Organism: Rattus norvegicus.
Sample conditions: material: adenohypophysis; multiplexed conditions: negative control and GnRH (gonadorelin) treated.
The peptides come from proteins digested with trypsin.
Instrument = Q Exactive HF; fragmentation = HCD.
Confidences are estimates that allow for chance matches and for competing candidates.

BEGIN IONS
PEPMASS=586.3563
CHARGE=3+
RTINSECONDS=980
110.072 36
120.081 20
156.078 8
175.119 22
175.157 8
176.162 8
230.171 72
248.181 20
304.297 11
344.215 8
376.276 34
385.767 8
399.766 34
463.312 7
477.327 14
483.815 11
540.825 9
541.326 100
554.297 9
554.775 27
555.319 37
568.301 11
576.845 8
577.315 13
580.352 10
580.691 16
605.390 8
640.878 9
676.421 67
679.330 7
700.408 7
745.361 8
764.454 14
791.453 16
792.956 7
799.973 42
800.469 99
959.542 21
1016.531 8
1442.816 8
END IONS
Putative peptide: [+229.1629]-GGPK[+229.1629]PADAQTK[+229.1629] [0.99]
Mods: a TMT 6/10/11-plex tag on the N-terminus, a TMT 6/10/11-plex tag on K4 and a TMT 6/10/11-plex tag on K11
Theoretical neutral mass: 1756.0452 Da
Mass error: +1.1 ppm
Cleavages seen: 7 of 10
Protein: Tether containing UBX domain for GLUT4 (Aspscr1, A6HLH6)
Residues: 236-246
Species: Rattus norvegicus
Precursor neutral mass: 1756.047 Da
Fragment assignments: 230.171 is intact tag; 344.215 is b2; 376.276 is y1; 399.766 is b4²⁺; 477.327 is y2; 483.815 is b6²⁺; 541.326 is b7²⁺; 576.845 is b8²⁺; 580.352 is prec-H2O³⁺; 580.691 is prec-NH3³⁺; 605.390 is y3; 640.878 is b9²⁺; 676.421 is y4; 791.453 is y5; 959.542 is y7